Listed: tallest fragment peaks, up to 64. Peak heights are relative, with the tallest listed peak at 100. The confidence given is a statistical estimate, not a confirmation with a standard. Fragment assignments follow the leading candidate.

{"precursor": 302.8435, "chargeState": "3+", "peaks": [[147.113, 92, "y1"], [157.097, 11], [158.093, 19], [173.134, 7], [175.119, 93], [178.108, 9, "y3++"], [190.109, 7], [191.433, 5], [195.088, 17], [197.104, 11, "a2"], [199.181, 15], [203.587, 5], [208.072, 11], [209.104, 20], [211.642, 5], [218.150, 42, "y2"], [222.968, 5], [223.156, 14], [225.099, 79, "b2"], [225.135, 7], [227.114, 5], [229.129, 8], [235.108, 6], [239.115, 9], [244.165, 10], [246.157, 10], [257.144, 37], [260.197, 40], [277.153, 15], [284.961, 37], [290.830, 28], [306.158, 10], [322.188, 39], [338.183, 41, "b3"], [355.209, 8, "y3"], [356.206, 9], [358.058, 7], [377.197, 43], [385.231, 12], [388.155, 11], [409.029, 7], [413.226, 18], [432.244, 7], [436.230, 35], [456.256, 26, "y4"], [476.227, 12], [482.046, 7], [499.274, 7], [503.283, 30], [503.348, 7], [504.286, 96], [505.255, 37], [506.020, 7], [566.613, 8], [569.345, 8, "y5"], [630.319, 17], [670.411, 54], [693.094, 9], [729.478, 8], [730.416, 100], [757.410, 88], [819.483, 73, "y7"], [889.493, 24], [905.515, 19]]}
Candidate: SHILTHAK 99%
Modified residues: none
Chemical formula: C40H67N13O11
Monoisotopic mass: 905.5083 Da
Error: +0.4 ppm
Intensity explained: 25%
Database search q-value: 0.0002
Source protein: Transcriptional repressor protein YY1 (Yy1, Q00899)
Measured neutral mass: 905.509 Da
Residues the ladder does not order: none

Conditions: The sample material stems from Mus musculus. The study identifies RNA sequence elements in mouse 3′ UTRs that direct transcripts to neurites, using a massively parallel reporter assay in neuronal cell lines. Proteins binding the identified localization elements were found by pull-down with desthiobiotinylated RNA probes from lysates of differentiated CAD or N2a cells, followed by LC-MS/MS. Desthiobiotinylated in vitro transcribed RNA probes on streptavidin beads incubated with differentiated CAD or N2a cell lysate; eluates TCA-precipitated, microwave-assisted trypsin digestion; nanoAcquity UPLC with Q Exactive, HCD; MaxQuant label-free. Experimental condition: material: RNA pull-down eluate from differentiated neuronal cell lysate; extract: desthiobiotinylated RNA affinity purification. Proteins were proteolysed with trypsin. Source instrument: Q Exactive HF. Where isotope peaks gave a fragment's charge, it was converted to its singly charged m/z.